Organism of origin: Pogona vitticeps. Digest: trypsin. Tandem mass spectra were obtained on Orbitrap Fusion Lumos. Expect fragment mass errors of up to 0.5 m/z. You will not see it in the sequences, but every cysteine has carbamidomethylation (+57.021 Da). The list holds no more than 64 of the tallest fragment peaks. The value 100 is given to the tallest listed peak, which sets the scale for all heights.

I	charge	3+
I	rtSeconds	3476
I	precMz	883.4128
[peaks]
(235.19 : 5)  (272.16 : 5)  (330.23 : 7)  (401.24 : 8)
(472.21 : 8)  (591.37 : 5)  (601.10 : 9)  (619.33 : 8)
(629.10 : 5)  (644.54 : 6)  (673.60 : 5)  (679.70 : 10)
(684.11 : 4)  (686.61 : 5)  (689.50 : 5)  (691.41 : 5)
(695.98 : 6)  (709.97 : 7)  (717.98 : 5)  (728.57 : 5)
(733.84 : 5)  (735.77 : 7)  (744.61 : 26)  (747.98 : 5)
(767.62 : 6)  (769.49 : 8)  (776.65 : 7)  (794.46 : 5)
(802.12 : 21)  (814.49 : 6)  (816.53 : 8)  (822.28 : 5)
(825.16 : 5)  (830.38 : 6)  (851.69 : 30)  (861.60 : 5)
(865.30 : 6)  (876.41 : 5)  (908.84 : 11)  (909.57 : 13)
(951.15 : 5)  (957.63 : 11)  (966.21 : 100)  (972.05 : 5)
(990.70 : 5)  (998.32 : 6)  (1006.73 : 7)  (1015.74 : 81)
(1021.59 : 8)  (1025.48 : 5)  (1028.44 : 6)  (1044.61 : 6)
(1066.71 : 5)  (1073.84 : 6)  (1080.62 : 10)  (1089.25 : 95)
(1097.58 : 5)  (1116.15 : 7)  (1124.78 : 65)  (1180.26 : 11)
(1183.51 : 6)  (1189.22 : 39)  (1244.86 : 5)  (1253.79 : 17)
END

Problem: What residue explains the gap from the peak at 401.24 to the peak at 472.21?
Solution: They sit 70.97 apart, and that matches alanine (A) (residue mass 71.04).

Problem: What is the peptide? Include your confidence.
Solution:
1. AAEEAFVNDVDEASPGTEWERVAR (prob. 99%)

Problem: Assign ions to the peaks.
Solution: 966.21 = y17^2+ | 1089.25 = y19^2+ | 1015.74 = y18^2+ | 1124.78 = y20^2+ | 1189.22 = y21^2+ | 851.69 = y15^2+ | 744.61 = y13^2+ | 802.12 = y14^2+ or b16^2+ | 1253.79 = y22^2+ | 1180.26 = y21-H2O^2+ | 908.84 = y16^2+ | 679.70 = y12^2+ | 601.10 = y10^2+ | 472.21 = b5 | 816.53 = y6 | 619.33 = b6 | 401.24 = b4 | 814.49 = b8-H2O | 272.16 = b3

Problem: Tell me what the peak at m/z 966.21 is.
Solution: That peak, m/z 966.21, is y17^2+: the last 17 residues (NDVDEASPGTEWERVAR), charge 2+.